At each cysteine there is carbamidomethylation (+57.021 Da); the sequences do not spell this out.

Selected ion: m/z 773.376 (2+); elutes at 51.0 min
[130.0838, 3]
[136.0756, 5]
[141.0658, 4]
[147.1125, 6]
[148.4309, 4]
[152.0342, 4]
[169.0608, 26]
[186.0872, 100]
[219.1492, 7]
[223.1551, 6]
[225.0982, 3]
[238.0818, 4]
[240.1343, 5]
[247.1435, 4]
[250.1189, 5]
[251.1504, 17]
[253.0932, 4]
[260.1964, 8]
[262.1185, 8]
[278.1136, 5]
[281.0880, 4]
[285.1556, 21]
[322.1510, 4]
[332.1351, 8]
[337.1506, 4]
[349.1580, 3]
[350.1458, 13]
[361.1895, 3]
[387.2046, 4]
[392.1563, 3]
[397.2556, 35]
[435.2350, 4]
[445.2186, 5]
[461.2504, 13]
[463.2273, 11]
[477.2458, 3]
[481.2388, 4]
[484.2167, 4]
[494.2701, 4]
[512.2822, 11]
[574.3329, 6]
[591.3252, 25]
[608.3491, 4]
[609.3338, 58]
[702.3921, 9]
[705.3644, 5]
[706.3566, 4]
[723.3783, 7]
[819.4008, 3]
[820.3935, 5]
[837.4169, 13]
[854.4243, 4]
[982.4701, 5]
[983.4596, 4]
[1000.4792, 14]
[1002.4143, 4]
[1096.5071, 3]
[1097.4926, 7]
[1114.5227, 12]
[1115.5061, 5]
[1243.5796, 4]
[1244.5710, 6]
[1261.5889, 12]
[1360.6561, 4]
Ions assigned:
147.1125 y1
260.1964 y2
397.2556 y3
512.2822 y4
609.3338 y5
723.3783 y6
837.4169 y7
1000.4792 y8
1114.5227 y9
1261.5889 y10
1360.6561 y11
186.0872 b2
285.1556 b3
130.0838 y1-NH3
494.2701 y4-H2O
706.3566 y6-NH3
820.3935 y7-NH3
983.4596 y8-NH3
1097.4926 y9-NH3
1244.5710 y10-NH3
169.0608 b2-NH3
219.1492 int VF-CO
223.1551 int HL-CO
225.0982 int N(deam)H-CO
247.1435 int VF
250.1189 int NY-CO
251.1504 int HL
253.0932 int N(deam)H
262.1185 int FN
278.1136 int NY
350.1458 int PN(deam)H
361.1895 int VFN
392.1563 int NYN
463.2273 int PN(deam)HL
136.0756 immonium Y
Proposed peptide: GQVFNYNNPN(deam)HLK (0.99)
Monoisotopic mass: 1544.7372 Da | Explained intensity: 74% | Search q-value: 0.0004 | Measured neutral mass: 1544.737 Da | Order taken from the database: G1-Q2

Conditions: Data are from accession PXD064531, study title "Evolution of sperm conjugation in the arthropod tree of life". Experimental condition: organism: Cuerna striata; material: spermatostyles (pooled from several males); extract: SDS-PAGE gel slice, in-gel tryptic digest; fraction: gel slice 3. Protease for the digest: trypsin. Instrument | Orbitrap Fusion Lumos.